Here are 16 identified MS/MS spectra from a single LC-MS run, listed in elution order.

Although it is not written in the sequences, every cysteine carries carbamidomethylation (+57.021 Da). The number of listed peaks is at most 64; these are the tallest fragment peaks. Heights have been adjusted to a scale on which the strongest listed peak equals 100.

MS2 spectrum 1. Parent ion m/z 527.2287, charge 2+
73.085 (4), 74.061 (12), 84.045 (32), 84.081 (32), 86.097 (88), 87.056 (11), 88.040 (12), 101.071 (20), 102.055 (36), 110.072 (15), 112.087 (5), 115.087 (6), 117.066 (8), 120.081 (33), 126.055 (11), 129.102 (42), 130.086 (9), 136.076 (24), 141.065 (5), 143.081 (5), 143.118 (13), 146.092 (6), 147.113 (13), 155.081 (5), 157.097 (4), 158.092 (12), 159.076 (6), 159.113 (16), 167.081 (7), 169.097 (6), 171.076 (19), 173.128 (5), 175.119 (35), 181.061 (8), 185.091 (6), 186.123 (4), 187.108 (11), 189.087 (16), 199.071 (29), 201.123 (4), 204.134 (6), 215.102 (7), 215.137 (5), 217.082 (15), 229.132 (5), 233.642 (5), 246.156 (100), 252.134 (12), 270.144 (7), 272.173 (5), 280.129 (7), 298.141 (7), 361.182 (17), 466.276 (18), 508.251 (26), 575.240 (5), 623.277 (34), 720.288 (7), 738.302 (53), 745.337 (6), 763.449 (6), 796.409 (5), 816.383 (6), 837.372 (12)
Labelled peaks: y1 (175.12), y2 (246.16), y3 (361.18), y4 (508.25), y5 (623.28), y6 (738.30), y7 (837.37), b2 (217.08), y1-NH3 (158.09), y2-NH3 (229.13), y6-H2O (720.29), b2-H2O (199.07), b3-H2O (298.14), a1 (102.06), a2 (189.09), SV-CO internal (159.11), SV-H2O internal (169.10), SV internal (187.11), VD internal (215.10), imm E-H2O (84.05), imm D (88.04), imm R-NH3 (112.09), imm F (120.08)
Sequences that fit:
1. ESVDDFDAR	high, 99%
Modified residues: none | Monoisotopic mass: 1052.4411 Da | Protein: NAD-dependent epimerase/dehydratase domain-containing protein (PTTT1_LOCUS32339, A0A8J9S9U8) | Protein's organism: Phaeodactylum tricornutum

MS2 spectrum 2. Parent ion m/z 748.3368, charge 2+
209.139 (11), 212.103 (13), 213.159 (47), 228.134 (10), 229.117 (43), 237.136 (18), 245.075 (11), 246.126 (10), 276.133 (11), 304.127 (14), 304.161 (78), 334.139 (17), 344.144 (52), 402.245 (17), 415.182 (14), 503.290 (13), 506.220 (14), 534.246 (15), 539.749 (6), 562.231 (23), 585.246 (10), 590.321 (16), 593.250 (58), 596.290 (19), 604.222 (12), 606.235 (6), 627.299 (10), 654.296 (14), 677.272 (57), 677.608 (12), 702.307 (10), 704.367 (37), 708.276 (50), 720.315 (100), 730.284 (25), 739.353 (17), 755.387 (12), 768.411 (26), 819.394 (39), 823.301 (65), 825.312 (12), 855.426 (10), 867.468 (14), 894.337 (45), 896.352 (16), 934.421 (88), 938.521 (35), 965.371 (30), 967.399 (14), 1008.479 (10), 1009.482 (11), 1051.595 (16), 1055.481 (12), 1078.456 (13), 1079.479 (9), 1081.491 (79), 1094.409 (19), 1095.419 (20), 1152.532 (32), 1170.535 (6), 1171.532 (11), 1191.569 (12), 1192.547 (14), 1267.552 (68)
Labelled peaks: y4 (402.25), y5 (503.29), y6 (590.32), y7 (704.37), y8 (819.39), y9 (934.42), y10 (1081.49), y11 (1152.53), y12 (1267.55), b2 (229.12), b3 (344.14), b4 (415.18), b6 (677.27), b10 (1094.41), GGL internal (228.13), DAF internal (334.14), b10 13C (1095.42)
Sequences that fit:
1. VEDAFDDNSTGGLR	high, 99%
Modified residues: none | Monoisotopic mass: 1494.6587 Da | Protein: Dynein heavy chain, cytoplasmic (DHC1, B7GDZ2) | Protein's organism: Phaeodactylum tricornutum

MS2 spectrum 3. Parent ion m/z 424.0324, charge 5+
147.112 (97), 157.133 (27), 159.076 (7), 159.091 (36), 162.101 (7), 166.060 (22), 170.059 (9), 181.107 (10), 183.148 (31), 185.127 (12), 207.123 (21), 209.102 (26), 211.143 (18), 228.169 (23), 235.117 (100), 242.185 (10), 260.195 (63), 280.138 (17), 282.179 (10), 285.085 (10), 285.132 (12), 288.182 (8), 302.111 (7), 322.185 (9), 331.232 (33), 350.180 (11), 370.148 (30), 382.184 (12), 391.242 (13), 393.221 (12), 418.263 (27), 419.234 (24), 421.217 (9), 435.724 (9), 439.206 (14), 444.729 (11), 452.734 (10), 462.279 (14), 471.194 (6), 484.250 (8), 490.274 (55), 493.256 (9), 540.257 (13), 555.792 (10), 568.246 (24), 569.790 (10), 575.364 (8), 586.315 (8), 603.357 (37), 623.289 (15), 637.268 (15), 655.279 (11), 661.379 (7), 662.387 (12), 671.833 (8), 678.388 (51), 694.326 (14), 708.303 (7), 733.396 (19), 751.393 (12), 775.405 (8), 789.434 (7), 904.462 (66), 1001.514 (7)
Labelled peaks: y1 (147.11), y2 (260.20), y3 (331.23), y4 (418.26), y7 (751.39), y8 2+ (444.73), y9 2+ (493.26), b2 (228.17), y2-H2O (242.19), y6-H2O (586.32), y8-H2O 2+ (435.72), y9-H2O 2+ (484.25), b2-NH3 (211.14), AHA internal (280.14), PIA internal (282.18), IAH internal (322.19), PHF internal (382.18), IAHA internal (393.22), PIAH internal (419.23), PHFG internal (439.21), HFGE internal (471.19), PIAHA internal (490.27), PHFGE internal (568.25), PIAHAI internal (603.36), PHFGES internal (655.28), imm W (159.09)
Sequences that fit:
1. VKPIAHAIWDPHFGESAIK	fairly high, 90%
Modified residues: none | Monoisotopic mass: 2115.1265 Da | Protein: Photosystem I P700 chlorophyll a apoprotein A2 (psaB, A0T0M7) | Protein's organism: Phaeodactylum tricornutum

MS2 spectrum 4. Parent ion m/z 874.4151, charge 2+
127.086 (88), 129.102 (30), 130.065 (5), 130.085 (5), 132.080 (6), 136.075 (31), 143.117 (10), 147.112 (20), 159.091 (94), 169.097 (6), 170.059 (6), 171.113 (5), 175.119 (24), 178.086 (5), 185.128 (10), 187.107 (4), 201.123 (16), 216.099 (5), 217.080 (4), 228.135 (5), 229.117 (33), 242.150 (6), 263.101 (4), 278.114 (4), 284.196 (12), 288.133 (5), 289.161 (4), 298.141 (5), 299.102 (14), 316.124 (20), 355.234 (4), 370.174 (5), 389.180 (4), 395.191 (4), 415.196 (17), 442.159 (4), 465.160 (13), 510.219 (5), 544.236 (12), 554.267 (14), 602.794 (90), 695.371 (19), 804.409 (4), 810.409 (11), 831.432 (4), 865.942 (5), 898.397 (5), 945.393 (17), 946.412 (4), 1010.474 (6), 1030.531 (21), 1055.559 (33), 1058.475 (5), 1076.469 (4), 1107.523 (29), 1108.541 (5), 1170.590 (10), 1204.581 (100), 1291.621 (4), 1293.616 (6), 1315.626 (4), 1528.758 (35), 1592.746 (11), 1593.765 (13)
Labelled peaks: y1 (147.11), y7 (695.37), y10 (1010.47), y11 (1107.52), y11 2+ (554.27), y12 (1204.58), y12 2+ (602.79), b2 (229.12), b3 (415.20), b4 (544.24), y1-H2O (129.10), y1-NH3 (130.09), a2 (201.12), PA internal (169.10), GTG internal (216.10), GGY internal (278.11), PAE internal (298.14), EPPA internal (395.19), PPAED internal (510.22), imm Y (136.08), imm W (159.09)
Sequences that fit:
1. VEWEPPAEDGTGGYIK	high, 99%
Modified residues: none | Monoisotopic mass: 1746.8101 Da | Protein: Uncharacterized protein (PTTT1_LOCUS37443, A0A8J9X4W2) | Protein's organism: Phaeodactylum tricornutum

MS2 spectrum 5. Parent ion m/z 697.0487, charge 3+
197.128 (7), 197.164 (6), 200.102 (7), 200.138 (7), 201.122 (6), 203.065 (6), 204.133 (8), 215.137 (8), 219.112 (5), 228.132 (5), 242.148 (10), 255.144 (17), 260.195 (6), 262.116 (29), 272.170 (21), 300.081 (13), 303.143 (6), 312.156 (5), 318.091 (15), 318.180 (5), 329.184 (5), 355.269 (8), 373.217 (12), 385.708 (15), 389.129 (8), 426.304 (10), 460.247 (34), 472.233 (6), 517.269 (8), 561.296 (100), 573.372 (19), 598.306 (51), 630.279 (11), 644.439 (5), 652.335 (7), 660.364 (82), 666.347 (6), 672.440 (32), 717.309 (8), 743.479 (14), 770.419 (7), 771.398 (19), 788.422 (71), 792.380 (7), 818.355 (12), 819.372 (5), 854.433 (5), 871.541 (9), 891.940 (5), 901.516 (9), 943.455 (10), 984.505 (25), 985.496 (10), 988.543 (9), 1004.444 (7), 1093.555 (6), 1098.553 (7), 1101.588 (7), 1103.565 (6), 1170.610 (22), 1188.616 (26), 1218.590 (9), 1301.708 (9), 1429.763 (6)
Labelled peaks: y2 (272.17), y3 (373.22), y4 (460.25), y5 (561.30), y6 (660.36), y7 (788.42), y9 (988.54), y10 (1103.57), y11 (1218.59), b3 (355.27), b4 (426.30), b5 (573.37), b6 (672.44), b7 (743.48), b8 (871.54), b10 (1101.59), b11 (1188.62), b12 (1301.71), b13 (1429.76), y2-NH3 (255.14), y7-H2O (770.42), y7-NH3 (771.40), y7-H2O 2+ (385.71), b11-H2O (1170.61), AQ internal (200.10), QV-CO internal (200.14), SL internal (201.12), DS internal (203.07), AF internal (219.11), QV internal (228.13), LQ internal (242.15), DDS-H2O internal (300.08), DDS internal (318.09), AFV internal (318.18)
Sequences that fit:
1. KLIAFVAQDDSLQVTSTPR	high, 99%
Modified residues: none | Monoisotopic mass: 2088.1215 Da | Protein: ABC transporter domain-containing protein (PTTT1_LOCUS159, A0A8J9TC08) | Protein's organism: Phaeodactylum tricornutum

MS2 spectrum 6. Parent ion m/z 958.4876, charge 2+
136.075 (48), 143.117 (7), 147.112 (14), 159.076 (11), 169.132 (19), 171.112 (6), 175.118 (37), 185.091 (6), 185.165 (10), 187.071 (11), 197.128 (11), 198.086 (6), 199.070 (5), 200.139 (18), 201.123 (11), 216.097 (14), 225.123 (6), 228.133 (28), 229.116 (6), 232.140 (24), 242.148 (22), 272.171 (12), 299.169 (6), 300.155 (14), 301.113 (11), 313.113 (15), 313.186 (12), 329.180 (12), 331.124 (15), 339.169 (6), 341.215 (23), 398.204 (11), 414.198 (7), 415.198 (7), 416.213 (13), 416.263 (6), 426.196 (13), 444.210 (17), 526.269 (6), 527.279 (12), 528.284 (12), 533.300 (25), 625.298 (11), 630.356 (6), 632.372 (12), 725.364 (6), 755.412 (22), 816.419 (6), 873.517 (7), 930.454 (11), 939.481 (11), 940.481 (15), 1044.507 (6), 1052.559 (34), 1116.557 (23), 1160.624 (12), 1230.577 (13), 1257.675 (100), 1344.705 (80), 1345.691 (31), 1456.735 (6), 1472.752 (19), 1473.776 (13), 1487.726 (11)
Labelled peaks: y1 (175.12), y2 (232.14), y5 (533.30), y6 (632.37), y8 (873.52), y11 (1160.62), y12 (1257.68), y13 (1344.71), y14 (1472.75), b3 (216.10), b4 (331.12), b5 (444.21), b3-H2O (198.09), b4-H2O (313.11), b5-H2O (426.20), a5 (416.21), LQS internal (329.18), QLV internal (341.22)
Sequences that fit:
1. GGTDLQSPSAEQLVTTVGR	high, 99%
Modified residues: none | Monoisotopic mass: 1914.9647 Da | Protein: DUF985 domain-containing protein (PHATRDRAFT_49552, B7GB07) | Protein's organism: Phaeodactylum tricornutum

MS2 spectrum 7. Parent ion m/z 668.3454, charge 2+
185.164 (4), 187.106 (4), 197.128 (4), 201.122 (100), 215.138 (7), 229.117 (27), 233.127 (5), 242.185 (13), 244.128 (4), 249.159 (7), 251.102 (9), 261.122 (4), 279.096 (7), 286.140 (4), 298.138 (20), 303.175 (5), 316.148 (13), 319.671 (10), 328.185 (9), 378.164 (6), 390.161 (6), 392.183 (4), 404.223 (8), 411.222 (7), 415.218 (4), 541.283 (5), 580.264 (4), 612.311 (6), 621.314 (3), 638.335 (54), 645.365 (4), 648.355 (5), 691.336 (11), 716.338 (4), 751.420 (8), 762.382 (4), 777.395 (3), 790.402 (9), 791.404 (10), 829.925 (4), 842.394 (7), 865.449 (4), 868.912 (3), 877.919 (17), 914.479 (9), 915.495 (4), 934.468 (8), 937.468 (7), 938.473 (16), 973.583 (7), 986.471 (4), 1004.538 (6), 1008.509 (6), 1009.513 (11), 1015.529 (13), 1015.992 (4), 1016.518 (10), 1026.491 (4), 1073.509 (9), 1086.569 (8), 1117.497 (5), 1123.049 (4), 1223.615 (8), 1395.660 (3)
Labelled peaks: y6 (691.34), y7 (790.40), y8 (937.47), y9 (1008.51), b2 (229.12), b3 (328.19), b6 (645.37), a2 (201.12), DVA internal (286.14)
Sequences that fit:
1. LDVAFVTNSVDR	fairly high, 90%
Modified residues: none | Monoisotopic mass: 1334.6830 Da | Protein: Ribosomal protein L5 (rpl5, A0A6G7IVM9) | Protein's organism: Phaeodactylum tricornutum
Apparently also in the isolation window: DISLVDYIACKGDHATYLPHTAGR/4 at m/z 669.08, with y3 (303.18), b3 (316.15), y4 (404.22), y5 (541.28), y6 (638.34), y7 (751.42), y8 (914.48), y9 (1015.53), y10 (1086.57)

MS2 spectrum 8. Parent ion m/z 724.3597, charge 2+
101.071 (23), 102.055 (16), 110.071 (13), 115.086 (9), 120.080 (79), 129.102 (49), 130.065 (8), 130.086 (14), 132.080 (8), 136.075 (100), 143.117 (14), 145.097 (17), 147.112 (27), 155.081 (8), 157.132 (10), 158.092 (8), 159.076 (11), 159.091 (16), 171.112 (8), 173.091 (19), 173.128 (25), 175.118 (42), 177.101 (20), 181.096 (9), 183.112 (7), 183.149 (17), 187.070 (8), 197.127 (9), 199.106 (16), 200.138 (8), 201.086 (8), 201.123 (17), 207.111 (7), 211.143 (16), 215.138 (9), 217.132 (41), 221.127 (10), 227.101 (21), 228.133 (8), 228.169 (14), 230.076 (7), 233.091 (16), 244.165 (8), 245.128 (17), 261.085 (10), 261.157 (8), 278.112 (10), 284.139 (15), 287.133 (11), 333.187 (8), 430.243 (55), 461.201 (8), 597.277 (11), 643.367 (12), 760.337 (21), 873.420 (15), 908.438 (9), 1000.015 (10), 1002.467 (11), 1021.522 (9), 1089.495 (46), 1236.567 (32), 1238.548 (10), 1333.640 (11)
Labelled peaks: y1 (147.11), y2 (333.19), y3 (430.24), b2 (278.11), y1-H2O (129.10), y1-NH3 (130.09), b2-NH3 (261.09), imm E (102.06), imm Y (136.08), imm W (159.09)
Sequences that fit:
1. YNGDELLNVPWK	fairly high, 90%
Modified residues: none | Monoisotopic mass: 1446.7143 Da | Protein: Translation initiation factor beta propellor-like domain-containing protein (PHATRDRAFT_48306, B7G6P3) | Protein's organism: Phaeodactylum tricornutum

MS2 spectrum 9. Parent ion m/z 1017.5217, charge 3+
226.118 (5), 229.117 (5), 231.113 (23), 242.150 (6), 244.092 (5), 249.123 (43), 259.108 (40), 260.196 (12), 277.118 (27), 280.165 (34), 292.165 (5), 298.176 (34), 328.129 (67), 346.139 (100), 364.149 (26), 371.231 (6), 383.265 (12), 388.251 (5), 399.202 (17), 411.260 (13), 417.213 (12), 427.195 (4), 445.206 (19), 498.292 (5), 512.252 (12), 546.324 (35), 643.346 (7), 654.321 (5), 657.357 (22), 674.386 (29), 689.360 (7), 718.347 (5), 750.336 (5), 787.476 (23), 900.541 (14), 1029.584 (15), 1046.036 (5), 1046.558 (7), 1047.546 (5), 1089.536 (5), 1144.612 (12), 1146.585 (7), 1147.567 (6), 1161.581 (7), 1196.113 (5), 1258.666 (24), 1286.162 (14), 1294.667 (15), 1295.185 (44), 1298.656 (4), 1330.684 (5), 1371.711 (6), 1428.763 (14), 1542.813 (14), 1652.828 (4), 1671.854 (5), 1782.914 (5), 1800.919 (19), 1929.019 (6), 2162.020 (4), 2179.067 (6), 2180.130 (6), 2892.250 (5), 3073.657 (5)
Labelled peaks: y2 (260.20), y3 (388.25), y5 (546.32), y6 (674.39), y7 (787.48), y8 (900.54), y9 (1029.58), y10 (1144.61), y11 (1258.67), y13 (1428.76), y14 (1542.81), y18 2+ (1046.04), y19 2+ (1089.54), y23 2+ (1294.67), b2 (277.12), b3 (364.15), y3-NH3 (371.23), y6-NH3 (657.36), y15-H2O (1652.83), y16-NH3 (1782.91), y23-NH3 2+ (1286.16), b2-H2O (259.11), b3-H2O (346.14), b4-H2O (445.21), a2 (249.12), LQ internal (242.15), VPT-H2O internal (280.17), YK internal (292.17), VPT internal (298.18), PTVI internal (411.26), PTVIS internal (498.29)
Sequences that fit:
1. EFSVPTVISYKEQNGLNDELLQGTQLK	fairly high, 90%
Modified residues: none | Monoisotopic mass: 3049.5608 Da | Protein: Succinate-semialdehyde dehydrogenase, mitochondrial (PTTT1_LOCUS54168, A0A8J9SK76) | Protein's organism: Phaeodactylum tricornutum

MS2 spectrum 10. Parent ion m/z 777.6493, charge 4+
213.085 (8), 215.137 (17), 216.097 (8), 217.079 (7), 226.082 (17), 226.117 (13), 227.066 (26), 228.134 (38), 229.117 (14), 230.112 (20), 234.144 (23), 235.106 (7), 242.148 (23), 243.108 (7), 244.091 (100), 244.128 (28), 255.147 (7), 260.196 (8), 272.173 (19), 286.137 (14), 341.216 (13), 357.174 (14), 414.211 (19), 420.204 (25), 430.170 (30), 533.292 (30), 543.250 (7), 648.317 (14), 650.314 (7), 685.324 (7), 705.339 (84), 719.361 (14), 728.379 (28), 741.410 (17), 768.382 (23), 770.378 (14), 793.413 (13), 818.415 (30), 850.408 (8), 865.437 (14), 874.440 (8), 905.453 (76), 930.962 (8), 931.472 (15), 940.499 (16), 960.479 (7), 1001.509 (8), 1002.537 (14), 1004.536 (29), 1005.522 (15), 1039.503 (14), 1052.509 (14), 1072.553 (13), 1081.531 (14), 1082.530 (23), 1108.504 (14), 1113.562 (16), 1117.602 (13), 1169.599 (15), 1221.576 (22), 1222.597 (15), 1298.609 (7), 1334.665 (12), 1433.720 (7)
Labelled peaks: y2 (234.14), y4 (420.20), y5 (533.29), y6 (648.32), y7 (705.34), y8 (818.42), y9 (905.45), y10 (1004.54), y11 (1117.60), y23 2+ (1169.60), b2 (244.09), b3 (430.17), b4 (543.25), b6 (770.38), b17 2+ (960.48), b19 2+ (1052.51), b2-H2O (226.08), b2-NH3 (227.07), b7-H2O (865.44), a2 (216.10), ES internal (217.08), LN internal (228.13), ID internal (229.12), LGD internal (286.14), LNI internal (341.22), WLN internal (414.21)
Sequences that fit:
1. DQWLNIIDEAKADHGNVALVSLGDLGESK	high, 99%
Modified residues: none | Monoisotopic mass: 3106.5571 Da | Protein: Calcineurin-like phosphoesterase domain-containing protein (PTTT1_LOCUS41649, A0A8J9SC46) | Protein's organism: Phaeodactylum tricornutum

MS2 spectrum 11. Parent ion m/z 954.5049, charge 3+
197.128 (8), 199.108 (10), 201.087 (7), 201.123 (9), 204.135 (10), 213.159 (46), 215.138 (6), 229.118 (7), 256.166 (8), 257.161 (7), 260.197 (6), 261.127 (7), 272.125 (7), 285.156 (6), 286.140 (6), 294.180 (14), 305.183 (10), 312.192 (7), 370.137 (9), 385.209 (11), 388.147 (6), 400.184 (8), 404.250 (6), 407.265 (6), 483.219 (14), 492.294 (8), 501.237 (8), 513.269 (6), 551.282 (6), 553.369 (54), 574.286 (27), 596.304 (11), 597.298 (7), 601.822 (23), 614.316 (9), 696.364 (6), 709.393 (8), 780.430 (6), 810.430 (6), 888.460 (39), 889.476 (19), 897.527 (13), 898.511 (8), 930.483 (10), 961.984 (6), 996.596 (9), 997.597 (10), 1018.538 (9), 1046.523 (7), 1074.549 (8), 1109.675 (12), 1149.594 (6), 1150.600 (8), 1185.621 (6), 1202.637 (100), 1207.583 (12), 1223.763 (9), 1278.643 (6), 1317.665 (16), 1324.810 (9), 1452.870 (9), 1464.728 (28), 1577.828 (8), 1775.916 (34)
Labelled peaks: y2 (204.14), y3 (305.18), y4 (404.25), y11 (1202.64), y11 2+ (601.82), y12 (1317.67), y13 (1464.73), y14 (1577.83), y16 (1775.92), y16 2+ (888.46), y17 2+ (961.98), b2 (213.16), y11-NH3 (1185.62), b7-NH3 (696.36), TI-H2O internal (197.13), PT internal (199.11), VT internal (201.12), TI internal (215.14), LD internal (229.12), LM[Oxidation] internal (261.13), LDG internal (286.14), PTI-H2O internal (294.18), PTI internal (312.19), DGNT internal (388.15), LDGN internal (400.18), PTIFD internal (574.29)
Sequences that fit:
1. LVLDGNTILM[Oxidation]PTIFDPSELRTDVTGK	fairly high, 90%
Modified residues: oxidation on M10 | Monoisotopic mass: 2860.4892 Da | Protein: Acetyl-coa carboxylase (ACC1, B7G7S4) | Protein's organism: Phaeodactylum tricornutum
Apparently also in the isolation window: ALAEAGATIIVGTWPPVLK/2 at m/z 954.05, with b3 (256.17), y2 (260.20), b4 (385.21), b6 (513.27), y5 (553.37), y10 (1109.68)

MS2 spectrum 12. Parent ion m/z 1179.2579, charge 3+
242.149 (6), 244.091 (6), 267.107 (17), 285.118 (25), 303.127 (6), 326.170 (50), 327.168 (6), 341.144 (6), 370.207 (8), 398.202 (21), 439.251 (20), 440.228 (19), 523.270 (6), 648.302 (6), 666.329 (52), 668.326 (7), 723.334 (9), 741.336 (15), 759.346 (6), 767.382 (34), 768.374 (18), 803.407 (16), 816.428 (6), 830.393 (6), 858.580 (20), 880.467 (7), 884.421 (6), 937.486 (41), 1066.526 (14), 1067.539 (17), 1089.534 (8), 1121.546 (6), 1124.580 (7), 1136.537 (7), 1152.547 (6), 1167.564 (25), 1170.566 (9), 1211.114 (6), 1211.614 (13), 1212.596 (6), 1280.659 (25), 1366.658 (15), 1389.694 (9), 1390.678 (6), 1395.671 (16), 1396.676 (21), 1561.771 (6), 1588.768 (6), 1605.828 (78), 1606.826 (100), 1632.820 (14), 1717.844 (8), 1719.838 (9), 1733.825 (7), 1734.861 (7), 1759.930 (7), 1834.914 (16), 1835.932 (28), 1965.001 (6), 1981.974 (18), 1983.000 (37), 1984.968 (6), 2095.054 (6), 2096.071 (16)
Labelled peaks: y4 (440.23), y6 (666.33), y7 (767.38), y8 (880.47), y9 (937.49), y10 (1066.53), y11 (1167.56), y12 (1280.66), y13 (1395.67), y15 (1605.83), y15 2+ (803.41), y17 (1834.91), y18 (1981.97), y19 (2095.05), b4 (303.13), b8 (759.35), b9 (830.39), y15-NH3 (1588.77), y18-NH3 (1965.00), b4-H2O (285.12), b5-H2O (398.20), b8-H2O (741.34), VAA internal (242.15), PEV internal (326.17), NPE internal (341.14), PEVI internal (439.25), y13 13C (1396.68), y15 13C (1606.83), y17 13C (1835.93)
Sequences that fit:
1. GGTSIEDVAATNPEVIFTQPIDITEGLTPEGAHR	fairly high, 90%
Modified residues: none | Monoisotopic mass: 3534.7478 Da | Protein: Succinate--CoA ligase [ADP-forming] subunit beta, mitochondrial (PHATRDRAFT_26921, B7FXA2) | Protein's organism: Phaeodactylum tricornutum

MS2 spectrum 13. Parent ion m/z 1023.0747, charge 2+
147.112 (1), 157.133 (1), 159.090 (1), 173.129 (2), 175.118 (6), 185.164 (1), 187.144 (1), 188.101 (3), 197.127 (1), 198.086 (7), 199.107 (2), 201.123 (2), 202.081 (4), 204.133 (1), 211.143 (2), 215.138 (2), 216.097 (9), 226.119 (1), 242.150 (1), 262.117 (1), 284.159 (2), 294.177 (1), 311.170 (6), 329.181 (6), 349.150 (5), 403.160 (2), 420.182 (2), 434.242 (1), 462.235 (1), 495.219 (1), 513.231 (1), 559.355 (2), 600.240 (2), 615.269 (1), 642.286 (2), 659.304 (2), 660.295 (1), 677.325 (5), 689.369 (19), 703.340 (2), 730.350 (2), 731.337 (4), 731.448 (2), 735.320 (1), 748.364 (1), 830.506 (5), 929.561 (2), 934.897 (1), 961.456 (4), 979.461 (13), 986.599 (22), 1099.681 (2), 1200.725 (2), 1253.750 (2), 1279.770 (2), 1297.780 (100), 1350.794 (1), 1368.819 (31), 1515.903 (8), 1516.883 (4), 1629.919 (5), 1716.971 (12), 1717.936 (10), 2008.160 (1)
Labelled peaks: y1 (175.12), y5 (559.36), y7 (731.45), y8 (830.51), y9 (929.56), y10 (986.60), y11 (1099.68), y12 (1200.73), y13 (1297.78), y14 (1368.82), y15 (1515.90), y16 (1629.92), y17 (1716.97), b2 (216.10), b3 (329.18), b6 (677.33), b7 (748.36), y13-H2O (1279.77), y14-H2O (1350.79), b2-H2O (198.09), b3-H2O (311.17), b5-NH3 (513.23), b6-H2O (659.30), b6-NH3 (660.30), b7-H2O (730.35), b7-NH3 (731.34), a2 (188.10), IS-CO internal (173.13), TI-CO internal (187.14), TI-H2O internal (197.13), PT internal (199.11), IS internal (201.12), SN internal (202.08), TI internal (215.14), NF internal (262.12), SNF internal (349.15), ISNF internal (462.24)
Sequences that fit:
1. NTISNFAPTIGVVTASLIAR	high, 99%
Modified residues: none | Monoisotopic mass: 2044.1317 Da

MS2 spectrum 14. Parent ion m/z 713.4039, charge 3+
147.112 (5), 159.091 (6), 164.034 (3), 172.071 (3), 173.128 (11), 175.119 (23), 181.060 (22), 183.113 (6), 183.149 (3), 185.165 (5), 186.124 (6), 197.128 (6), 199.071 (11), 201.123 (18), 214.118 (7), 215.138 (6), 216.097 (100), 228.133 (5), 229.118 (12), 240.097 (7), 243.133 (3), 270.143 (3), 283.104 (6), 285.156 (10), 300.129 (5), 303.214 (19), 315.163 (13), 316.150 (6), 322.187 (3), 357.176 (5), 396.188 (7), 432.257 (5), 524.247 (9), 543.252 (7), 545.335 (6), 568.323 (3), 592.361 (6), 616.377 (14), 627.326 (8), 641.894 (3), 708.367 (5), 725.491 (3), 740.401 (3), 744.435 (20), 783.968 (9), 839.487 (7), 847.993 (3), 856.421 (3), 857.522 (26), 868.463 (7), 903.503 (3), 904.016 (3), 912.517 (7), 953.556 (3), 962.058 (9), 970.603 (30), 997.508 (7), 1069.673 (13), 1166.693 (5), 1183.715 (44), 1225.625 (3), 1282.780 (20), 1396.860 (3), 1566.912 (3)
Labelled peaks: y1 (175.12), y2 (303.21), y3 (432.26), y4 (545.34), y5 (616.38), y6 (744.44), y7 (857.52), y8 (970.60), y9 (1069.67), y10 (1183.72), y10 2+ (592.36), y11 (1282.78), y11 2+ (641.89), y14 2+ (783.97), y15 2+ (847.99), y16 2+ (912.52), y17 2+ (962.06), b2 (216.10), b3 (315.16), b8 (856.42), y10-NH3 (1166.69), y15-NH3 2+ (839.49), y16-H2O 2+ (903.50), b2-NH3 (199.07), GN internal (172.07), VN-CO internal (186.12), VE-CO internal (201.12), VN internal (214.12), LE-CO internal (215.14), QV internal (228.13), VE internal (229.12), LE internal (243.13), GNL internal (285.16), QGN internal (300.13), QVE internal (357.18)
Sequences that fit:
1. SQVEQGNLVNVLLQALEKR	high, 99%
Modified residues: none | Monoisotopic mass: 2137.1855 Da | Protein: Uncharacterized protein (PTTT1_LOCUS12423, A0A8J9SS20) | Protein's organism: Phaeodactylum tricornutum

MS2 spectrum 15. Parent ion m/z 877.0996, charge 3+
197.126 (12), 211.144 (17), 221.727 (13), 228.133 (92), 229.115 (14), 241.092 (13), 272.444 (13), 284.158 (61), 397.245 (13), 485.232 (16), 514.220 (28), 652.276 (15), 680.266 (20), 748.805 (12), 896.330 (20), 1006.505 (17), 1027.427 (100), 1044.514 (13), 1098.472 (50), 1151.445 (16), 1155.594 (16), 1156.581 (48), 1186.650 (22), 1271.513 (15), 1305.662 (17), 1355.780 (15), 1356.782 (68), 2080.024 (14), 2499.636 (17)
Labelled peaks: y4 (485.23), y9 (1027.43), y9 2+ (514.22), y10 (1098.47), b2 (228.13), b9 (1006.51), b12 (1305.66), PNDSEH internal (680.27)
Sequences that fit:
1. LNFPFTSAQVEALLAPNDSEHSEL	fairly high, 90%
Modified residues: none | Monoisotopic mass: 2628.2708 Da | Protein: Uncharacterized protein (PTTT1_LOCUS8978, A0A8J9TFS5) | Protein's organism: Phaeodactylum tricornutum

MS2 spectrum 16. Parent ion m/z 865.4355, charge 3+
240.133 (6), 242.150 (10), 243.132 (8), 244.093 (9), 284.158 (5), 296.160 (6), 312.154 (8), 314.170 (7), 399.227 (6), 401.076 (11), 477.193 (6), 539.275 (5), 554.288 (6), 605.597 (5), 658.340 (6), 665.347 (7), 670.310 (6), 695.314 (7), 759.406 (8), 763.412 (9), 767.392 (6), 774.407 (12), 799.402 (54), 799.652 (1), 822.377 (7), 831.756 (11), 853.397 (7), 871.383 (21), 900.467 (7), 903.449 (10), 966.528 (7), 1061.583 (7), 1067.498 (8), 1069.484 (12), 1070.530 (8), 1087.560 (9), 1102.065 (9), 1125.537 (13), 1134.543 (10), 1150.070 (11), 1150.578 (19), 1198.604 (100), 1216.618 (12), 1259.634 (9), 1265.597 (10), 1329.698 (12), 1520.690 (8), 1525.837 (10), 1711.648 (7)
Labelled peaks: y6 (774.41), y7 (903.45), y9 (1087.56), y10 (1216.62), y11 (1329.70), y11 2+ (665.35), y13 (1525.84), y13 2+ (763.41), y20 2+ (1150.07), y21 2+ (1198.60), y21 3+ (799.40), y22 3+ (831.76), b3 (296.16), b10 (1069.48), b12 (1265.60), y9-NH3 (1070.53), LE internal (243.13), EN internal (244.09), LEA internal (314.17), y20 2+ 13C (1150.58)
Sequences that fit:
1. TPPPGFEDVEPVLEALENELRDK	fairly high, 90%
Modified residues: none | Monoisotopic mass: 2593.2912 Da | Protein: G10 protein (PTTT1_LOCUS11882, A0A8J9S2N7) | Protein's organism: Phaeodactylum tricornutum

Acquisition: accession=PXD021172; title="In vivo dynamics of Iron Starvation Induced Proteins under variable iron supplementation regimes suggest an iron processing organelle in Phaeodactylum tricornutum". The sample is from Phaeodactylum tricornutum. The sample: material: cells. Digested with trypsin. Measurements were performed with Q Exactive Plus as the instrument.